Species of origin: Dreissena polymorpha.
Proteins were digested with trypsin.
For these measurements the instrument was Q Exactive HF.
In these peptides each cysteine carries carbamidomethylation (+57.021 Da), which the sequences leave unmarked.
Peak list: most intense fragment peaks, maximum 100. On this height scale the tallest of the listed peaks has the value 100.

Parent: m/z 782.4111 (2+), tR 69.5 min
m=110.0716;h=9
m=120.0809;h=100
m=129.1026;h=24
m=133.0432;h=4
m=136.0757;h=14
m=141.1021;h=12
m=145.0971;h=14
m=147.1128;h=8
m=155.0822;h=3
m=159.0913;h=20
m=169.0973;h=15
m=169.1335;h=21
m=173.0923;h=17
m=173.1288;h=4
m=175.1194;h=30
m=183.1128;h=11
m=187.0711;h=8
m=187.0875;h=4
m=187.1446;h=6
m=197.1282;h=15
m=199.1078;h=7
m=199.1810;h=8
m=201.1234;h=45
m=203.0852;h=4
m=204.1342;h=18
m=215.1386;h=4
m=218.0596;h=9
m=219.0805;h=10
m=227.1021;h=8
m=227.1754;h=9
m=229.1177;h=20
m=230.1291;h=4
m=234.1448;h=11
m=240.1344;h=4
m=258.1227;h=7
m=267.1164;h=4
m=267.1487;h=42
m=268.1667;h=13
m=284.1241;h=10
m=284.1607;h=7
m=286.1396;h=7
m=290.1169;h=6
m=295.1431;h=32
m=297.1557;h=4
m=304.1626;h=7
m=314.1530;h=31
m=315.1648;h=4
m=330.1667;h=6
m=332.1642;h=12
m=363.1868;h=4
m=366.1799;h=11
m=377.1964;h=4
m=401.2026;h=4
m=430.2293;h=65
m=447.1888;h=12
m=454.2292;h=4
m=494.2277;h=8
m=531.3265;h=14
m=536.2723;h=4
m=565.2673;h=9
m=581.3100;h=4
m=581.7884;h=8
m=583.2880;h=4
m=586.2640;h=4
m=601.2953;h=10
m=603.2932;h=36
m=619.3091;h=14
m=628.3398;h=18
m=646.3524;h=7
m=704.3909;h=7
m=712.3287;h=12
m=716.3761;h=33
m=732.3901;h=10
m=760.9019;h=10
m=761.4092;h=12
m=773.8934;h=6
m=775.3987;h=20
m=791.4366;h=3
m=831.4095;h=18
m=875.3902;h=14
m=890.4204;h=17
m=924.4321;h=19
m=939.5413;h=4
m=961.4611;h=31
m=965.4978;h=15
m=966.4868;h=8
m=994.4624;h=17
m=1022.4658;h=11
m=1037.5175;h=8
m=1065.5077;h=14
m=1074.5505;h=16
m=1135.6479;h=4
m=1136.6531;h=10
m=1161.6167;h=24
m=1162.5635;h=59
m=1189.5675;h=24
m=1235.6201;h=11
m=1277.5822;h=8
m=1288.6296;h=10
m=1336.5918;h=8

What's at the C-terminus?
K, lysine.

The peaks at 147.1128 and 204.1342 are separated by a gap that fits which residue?
Observed difference: 57.0214. Matching residue: glycine (G). Residue mass: 57.0215.

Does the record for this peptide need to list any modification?
Nope.

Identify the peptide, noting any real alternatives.
ISMAPVSSTFIPEGK, firm

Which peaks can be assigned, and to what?
m/z 120.0809: F immonium
m/z 129.1026: y1-H2O
m/z 147.1128: y1
m/z 173.1288: a2
m/z 183.1128: b2-H2O
m/z 201.1234: b2
m/z 204.1342: y2
m/z 268.1667: int(APV)
m/z 284.1241: int(PEG)
m/z 284.1607: int(PVS)
m/z 290.1169: int(SMA)
m/z 314.1530: b3-H2O
m/z 315.1648: y3-H2O
m/z 332.1642: b3
m/z 430.2293: y4
m/z 581.3100: y11++
m/z 619.3091: int(PVSSTF)
m/z 773.8934: p-NH3++
m/z 791.4366: y7
m/z 965.4978: y9
m/z 1161.6167: y11
Likely interfering peptide: VEGEQFYFAMESK (2+), giving b2 229.1177, y2 234.1448, b3 286.1396, y3 363.1868, y4 494.2277, y5 565.2673, y6 712.3287, y8 1022.4658, y11 1336.5918